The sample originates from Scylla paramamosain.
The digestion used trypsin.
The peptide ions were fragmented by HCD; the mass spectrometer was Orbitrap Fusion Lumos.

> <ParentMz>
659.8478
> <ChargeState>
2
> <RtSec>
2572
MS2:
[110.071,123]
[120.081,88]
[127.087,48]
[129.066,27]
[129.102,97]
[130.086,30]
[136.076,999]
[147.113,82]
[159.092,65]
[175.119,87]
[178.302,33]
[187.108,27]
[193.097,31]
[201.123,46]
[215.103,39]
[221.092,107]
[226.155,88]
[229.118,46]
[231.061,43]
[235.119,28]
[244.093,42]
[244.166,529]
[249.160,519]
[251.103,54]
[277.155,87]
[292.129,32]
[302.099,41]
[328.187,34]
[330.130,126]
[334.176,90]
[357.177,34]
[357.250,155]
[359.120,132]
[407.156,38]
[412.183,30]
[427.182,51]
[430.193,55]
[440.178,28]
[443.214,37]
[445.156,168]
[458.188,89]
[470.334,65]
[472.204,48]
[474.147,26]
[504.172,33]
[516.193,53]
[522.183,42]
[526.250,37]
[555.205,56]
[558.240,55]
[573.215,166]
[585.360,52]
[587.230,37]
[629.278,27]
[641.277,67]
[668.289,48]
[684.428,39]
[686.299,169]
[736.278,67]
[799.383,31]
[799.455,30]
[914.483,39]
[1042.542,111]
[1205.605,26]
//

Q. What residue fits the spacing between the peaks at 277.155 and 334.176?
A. A residue mass of 57.021, that of glycine (G), matches the observed gap of 57.021.

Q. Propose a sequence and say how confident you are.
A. IYGADDVDILPK (prob. 99%)

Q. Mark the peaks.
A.
internal-GA	129.066
y1-H2O	129.102
y1-NH3	130.086
immonium Y	136.076
y1	147.113
internal-DV-CO	187.108
internal-YG-CO	193.097
internal-DI-CO	201.123
internal-DV	215.103
internal-YG	221.092
y2-H2O	226.155
internal-DI	229.118
internal-DD	231.061
internal-GAD	244.093
y2	244.166
a2	249.160
b2	277.155
internal-YGA	292.129
internal-ADD	302.099
internal-VDI	328.187
internal-DDV	330.130
b3	334.176
y3	357.250
internal-GADD	359.120
internal-YGAD	407.156
internal-DVDI	443.214
internal-DDVD	445.156
y4	470.334
y5	585.360
y6	684.428
y7	799.455
y8	914.483
y10	1042.542
y11	1205.605

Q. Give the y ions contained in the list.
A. y1, y2, y3, y4, y5, y6, y7, y8, y10 and y11.